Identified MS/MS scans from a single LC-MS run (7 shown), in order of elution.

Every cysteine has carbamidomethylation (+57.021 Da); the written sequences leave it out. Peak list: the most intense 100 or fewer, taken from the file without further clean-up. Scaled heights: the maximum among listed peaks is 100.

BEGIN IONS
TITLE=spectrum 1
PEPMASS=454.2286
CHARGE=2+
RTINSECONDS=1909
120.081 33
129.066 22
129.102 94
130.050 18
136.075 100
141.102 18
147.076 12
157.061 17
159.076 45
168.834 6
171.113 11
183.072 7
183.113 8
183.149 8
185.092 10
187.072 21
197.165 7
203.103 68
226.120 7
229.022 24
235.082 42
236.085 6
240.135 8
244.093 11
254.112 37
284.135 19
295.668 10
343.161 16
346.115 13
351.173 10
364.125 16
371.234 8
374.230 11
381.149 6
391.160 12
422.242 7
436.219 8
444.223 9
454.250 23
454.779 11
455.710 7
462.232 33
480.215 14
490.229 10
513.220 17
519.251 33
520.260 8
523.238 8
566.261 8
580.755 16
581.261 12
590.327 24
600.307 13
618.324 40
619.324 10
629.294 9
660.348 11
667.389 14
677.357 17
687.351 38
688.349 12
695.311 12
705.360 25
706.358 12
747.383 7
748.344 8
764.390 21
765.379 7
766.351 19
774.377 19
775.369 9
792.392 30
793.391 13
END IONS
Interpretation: KFGEGVSSP
Confidence in the match: 99%
Mods: none
Formula: C40H62N10O14
Mass error: -2.3 ppm
Matched intensity: 37%
Precursor neutral mass: 906.443 Da
Interpreted peaks:
120.081,immonium F
185.092,y2-H2O
203.103,y2
244.093,int GEG
343.161,int GEGV
391.160,int FGEG
444.223,b4-H2O
462.232,b4
519.251,b5
590.327,a6
600.307,b6-H2O
618.324,b6
619.324,b6 isotope
677.357,a7
687.351,b7-H2O
688.349,b7-H2O isotope
705.360,b7
706.358,b7 isotope
764.390,a8
774.377,b8-H2O
775.369,b8-NH3
792.392,b8
793.391,b8 isotope

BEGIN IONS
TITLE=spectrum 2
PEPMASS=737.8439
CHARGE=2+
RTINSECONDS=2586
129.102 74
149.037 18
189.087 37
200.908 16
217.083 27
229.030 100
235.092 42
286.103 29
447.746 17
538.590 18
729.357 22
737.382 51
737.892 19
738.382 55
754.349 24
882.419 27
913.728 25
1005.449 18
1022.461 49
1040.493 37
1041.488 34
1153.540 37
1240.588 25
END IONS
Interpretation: KGYGYGQGAGTLSTD
Confidence in the match: 90%
Mods: none
Formula: C63H95N17O24
Mass error: -0.2 ppm
Matched intensity: 38%
Precursor neutral mass: 1473.673 Da
Interpreted peaks:
217.083,y2-H2O
235.092,y2
754.349,b7
882.419,b9
1022.461,b11-H2O
1040.493,b11
1041.488,b11 isotope
1153.540,b12
1240.588,b13

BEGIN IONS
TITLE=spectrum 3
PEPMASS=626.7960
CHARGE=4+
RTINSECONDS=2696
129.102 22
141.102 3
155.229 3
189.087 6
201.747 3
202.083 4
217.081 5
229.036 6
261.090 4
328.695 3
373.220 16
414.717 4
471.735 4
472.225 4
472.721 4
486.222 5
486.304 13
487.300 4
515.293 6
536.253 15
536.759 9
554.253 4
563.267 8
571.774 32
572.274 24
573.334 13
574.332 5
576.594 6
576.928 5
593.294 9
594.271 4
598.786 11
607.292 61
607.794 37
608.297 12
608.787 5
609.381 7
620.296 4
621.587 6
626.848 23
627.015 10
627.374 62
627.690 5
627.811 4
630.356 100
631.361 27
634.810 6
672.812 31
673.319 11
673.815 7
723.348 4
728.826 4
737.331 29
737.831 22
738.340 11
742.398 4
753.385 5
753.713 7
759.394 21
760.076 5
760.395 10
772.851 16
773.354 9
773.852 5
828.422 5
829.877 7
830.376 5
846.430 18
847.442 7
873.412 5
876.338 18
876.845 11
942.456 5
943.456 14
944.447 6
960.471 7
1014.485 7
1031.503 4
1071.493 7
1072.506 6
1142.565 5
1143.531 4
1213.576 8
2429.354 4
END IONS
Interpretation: KEEREAEAQAAMEANSEGSLTRP
Confidence in the match: 99%
Mods: none
Formula: C100H166N32O41S
Mass error: -2.4 ppm
Matched intensity: 70%
Precursor neutral mass: 2503.155 Da
Interpreted peaks:
189.087,int SE-CO
202.083,int NS
217.081,int SE
261.090,int ME
373.220,y3
414.717,y8-H2O++
471.735,y9-H2O++
472.225,b8++
486.304,y4
536.253,b9++
536.759,b9++ isotope
563.267,b10-NH3++
571.774,b10++
572.274,b10++ isotope
573.334,y5
574.332,y5 isotope
598.786,b11-NH3++
607.292,b11++
607.794,b11++ isotope
608.297,b11++ 2nd isotope
630.356,y6
631.361,y6 isotope
672.812,b12++
673.319,b12++ isotope
673.815,b12++ 2nd isotope
728.826,b13-NH3++
737.331,b13++
737.831,b13++ isotope
738.340,b13++ 2nd isotope
759.394,y7
760.395,y7 isotope
772.851,b14++
773.354,b14++ isotope
773.852,b14++ 2nd isotope
828.422,y8-H2O
829.877,b15++
830.376,b15++ isotope
846.430,y8
847.442,y8 isotope
942.456,y9-H2O
943.456,b8
960.471,y9
1014.485,y10-NH3
1031.503,y10
1071.493,b9
1143.531,y11-NH3
1213.576,b11

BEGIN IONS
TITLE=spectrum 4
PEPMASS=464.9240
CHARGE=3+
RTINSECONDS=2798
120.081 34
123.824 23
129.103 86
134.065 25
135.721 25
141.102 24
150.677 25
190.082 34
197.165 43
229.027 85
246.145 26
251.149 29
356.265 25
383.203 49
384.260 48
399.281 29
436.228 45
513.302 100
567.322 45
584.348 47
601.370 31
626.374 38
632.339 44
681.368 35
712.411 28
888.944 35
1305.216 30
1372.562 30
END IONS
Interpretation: KAALEAQNALHNI
Confidence in the match: 99%
Mods: none
Formula: C60H101N19O19
Mass error: -1.4 ppm
Matched intensity: 38%
Precursor neutral mass: 1391.750 Da
Interpreted peaks:
246.145,y2
356.265,a4
383.203,y3
384.260,b4
436.228,int NALH
513.302,b5
567.322,y5
584.348,b6
681.368,y6

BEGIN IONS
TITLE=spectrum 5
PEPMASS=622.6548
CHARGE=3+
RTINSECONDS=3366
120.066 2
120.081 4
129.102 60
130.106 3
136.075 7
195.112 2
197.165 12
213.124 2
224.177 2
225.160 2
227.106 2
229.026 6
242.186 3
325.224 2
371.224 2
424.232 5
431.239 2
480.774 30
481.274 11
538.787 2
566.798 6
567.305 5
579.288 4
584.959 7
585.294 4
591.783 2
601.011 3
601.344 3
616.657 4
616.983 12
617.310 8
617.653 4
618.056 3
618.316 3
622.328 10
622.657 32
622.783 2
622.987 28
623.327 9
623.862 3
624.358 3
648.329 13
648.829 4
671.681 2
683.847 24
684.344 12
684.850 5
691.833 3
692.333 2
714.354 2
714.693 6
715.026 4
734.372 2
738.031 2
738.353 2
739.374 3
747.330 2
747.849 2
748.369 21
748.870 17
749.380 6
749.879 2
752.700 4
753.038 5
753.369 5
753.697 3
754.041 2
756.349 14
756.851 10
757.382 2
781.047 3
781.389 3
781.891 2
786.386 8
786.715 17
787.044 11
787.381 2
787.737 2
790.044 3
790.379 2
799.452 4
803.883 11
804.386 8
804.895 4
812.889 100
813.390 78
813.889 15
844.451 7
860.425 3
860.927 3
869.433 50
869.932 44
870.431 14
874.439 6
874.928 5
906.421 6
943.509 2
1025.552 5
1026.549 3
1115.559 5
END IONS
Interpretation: KIEEAYGDVSGLCRRL
Confidence in the match: 99%
Mods: only the fixed ones
Formula: C79H132N24O26S
Mass error: -2.1 ppm
Matched intensity: 65%
Precursor neutral mass: 1864.943 Da
Interpreted peaks:
136.075,immonium Y
224.177,b2-H2O
225.160,b2-NH3
242.186,b2
431.239,y7++
480.774,y8++
481.274,y8++ isotope
566.798,y10++
616.657,precursor-H2O+++
616.983,precursor-NH3+++
622.657,precursor+++
622.987,precursor+++ isotope
623.327,precursor+++ 2nd isotope
648.329,y11++
648.829,y11++ isotope
683.847,y12++
684.344,y12++ isotope
684.850,y12++ 2nd isotope
734.372,b6
748.369,y13++
748.870,y13++ isotope
803.883,y14-H2O++
804.386,y14-H2O++ isotope
804.895,y14-H2O++ 2nd isotope
812.889,y14++
813.390,y14++ isotope
813.889,y14++ 2nd isotope
844.451,y7-NH3
860.425,y15-H2O++
860.927,y15-H2O++ isotope
869.433,y15++
869.932,y15++ isotope
870.431,y15++ 2nd isotope
906.421,b8
943.509,y8-NH3
1115.559,y10-NH3

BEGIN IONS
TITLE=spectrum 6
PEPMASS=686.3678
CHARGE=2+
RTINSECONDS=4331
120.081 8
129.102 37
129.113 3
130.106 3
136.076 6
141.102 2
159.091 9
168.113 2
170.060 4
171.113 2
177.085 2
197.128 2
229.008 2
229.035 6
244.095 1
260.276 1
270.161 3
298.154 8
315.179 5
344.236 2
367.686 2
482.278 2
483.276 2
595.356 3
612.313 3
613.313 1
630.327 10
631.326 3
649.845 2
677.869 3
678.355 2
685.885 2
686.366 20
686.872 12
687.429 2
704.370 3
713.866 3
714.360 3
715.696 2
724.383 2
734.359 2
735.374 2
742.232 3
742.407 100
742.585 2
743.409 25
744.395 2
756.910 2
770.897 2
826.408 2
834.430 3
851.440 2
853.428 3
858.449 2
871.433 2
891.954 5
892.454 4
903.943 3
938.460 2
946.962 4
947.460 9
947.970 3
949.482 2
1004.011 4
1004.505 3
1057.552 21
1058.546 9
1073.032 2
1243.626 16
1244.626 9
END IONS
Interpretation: KWSLDPRVELE
Confidence in the match: 90%
Mods: none
Formula: C62H98N16O19
Mass error: +1.2 ppm
Matched intensity: 58%
Precursor neutral mass: 1370.721 Da
Interpreted peaks:
129.113,immonium R
159.091,immonium W
298.154,b2-NH3
315.179,b2
595.356,int PRVEL
612.313,b5-H2O
613.313,b5-H2O isotope
630.327,b5
631.326,b5 isotope
686.366,precursor++
686.872,precursor++ isotope
742.407,y6
743.409,y6 isotope
1057.552,y9
1058.546,y9 isotope
1243.626,y10
1244.626,y10 isotope

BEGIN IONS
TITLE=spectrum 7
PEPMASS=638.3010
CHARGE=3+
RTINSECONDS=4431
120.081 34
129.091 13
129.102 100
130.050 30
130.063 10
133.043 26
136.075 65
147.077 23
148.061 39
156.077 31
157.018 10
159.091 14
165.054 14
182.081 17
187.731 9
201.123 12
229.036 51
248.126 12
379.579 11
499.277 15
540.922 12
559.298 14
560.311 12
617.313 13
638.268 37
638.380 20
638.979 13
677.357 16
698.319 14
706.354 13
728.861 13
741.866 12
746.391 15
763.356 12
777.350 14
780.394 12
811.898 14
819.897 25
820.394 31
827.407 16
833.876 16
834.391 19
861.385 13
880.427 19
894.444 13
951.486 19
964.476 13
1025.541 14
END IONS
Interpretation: KEGYYGYTGAFRCLVE
Confidence in the match: 90%
Mods: only the fixed ones
Formula: C87H125N21O26S
Mass error: -0.7 ppm
Matched intensity: 29%
Precursor neutral mass: 1911.881 Da
Interpreted peaks:
120.081,immonium F
130.050,y1-H2O
133.043,immonium C(cam)
136.075,immonium Y
148.061,y1
698.319,b6
777.350,b13++
833.876,b14++
861.385,b7
894.444,y7
951.486,y8

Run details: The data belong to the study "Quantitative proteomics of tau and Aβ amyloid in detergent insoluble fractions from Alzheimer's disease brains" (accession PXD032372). Sampled organism(s): Homo sapiens. The sample: material: frontal cortex; clinical group: Alzheimer's disease. The proteins were cleaved with Lys-N. Precursors were fragmented using HCD; instrument: Orbitrap Eclipse.